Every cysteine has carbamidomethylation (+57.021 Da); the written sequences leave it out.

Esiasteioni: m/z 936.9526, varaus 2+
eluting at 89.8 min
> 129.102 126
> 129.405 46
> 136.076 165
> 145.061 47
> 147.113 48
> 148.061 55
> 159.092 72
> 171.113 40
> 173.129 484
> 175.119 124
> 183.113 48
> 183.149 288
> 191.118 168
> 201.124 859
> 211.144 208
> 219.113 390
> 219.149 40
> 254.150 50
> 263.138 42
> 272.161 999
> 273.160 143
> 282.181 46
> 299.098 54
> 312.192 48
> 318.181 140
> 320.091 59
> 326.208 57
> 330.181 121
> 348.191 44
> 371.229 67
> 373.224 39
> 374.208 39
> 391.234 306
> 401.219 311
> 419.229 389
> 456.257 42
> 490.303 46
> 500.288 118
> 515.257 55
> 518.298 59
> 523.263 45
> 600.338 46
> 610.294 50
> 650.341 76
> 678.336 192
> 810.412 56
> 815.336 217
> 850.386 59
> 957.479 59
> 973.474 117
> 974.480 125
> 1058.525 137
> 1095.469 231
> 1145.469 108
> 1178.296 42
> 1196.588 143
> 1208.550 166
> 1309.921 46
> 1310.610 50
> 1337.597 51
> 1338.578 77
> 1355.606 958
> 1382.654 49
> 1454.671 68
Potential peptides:
#1 TVAFVPISGWHGDNMLE, 90%
Modifications: none
Formula: C85H125N21O25S
Calculated mass: 1871.8876 Da
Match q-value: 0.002
Neutral mass: 1871.891 Da
Peaks accounted for: 145.061 -> internal-SG; 148.061 -> y1; 159.092 -> W immonium; 171.113 -> internal-VA; 173.129 -> a2; 183.113 -> b2-H2O; 183.149 -> internal-PI-CO; 191.118 -> internal-AF-CO; 201.124 -> b2; 211.144 -> internal-PI; 219.113 -> internal-AF; 254.150 -> b3-H2O; 272.161 -> b3; 318.181 -> internal-VAF; 391.234 -> a4; 401.219 -> b4-H2O; 419.229 -> b4; 490.303 -> a5; 500.288 -> b5-H2O; 518.298 -> b5; 678.336 -> internal-PISGWH; 815.336 -> y7; 1145.469 -> y10; 1337.597 -> y12-H2O; 1338.578 -> y12-NH3; 1355.606 -> y12; 1454.671 -> y13

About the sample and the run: Enzymatic digestion was performed using trypsin. Acquired on Q Exactive.